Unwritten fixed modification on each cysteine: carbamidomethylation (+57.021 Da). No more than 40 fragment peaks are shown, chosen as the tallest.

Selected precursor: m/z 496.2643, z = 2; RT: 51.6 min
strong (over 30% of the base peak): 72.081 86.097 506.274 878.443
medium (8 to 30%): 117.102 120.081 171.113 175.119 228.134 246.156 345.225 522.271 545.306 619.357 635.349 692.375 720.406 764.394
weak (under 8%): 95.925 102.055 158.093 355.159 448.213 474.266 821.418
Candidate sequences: {"IGEFAEAVR": "99%"}
Monoisotopic mass: 990.5134 Da; Precursor error: +0.6 ppm; Share of listed intensity explained: 66%; Cleavages seen: 7 of 8
Fragment annotation:
175.119: y1
345.225: y3
474.266: y4
545.306: y5
692.375: y6
821.418: y7
878.443: y8
171.113: b2
158.093: y1-NH3
72.081: imm V
86.097: imm L/I
102.055: imm E
120.081: imm F

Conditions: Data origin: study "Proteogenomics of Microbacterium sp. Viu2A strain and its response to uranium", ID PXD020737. Organism of origin: Microbacterium sp. Sample details: strain: Viu2A. Proteins were proteolysed with trypsin. The instrument in this experiment was Q Exactive HF.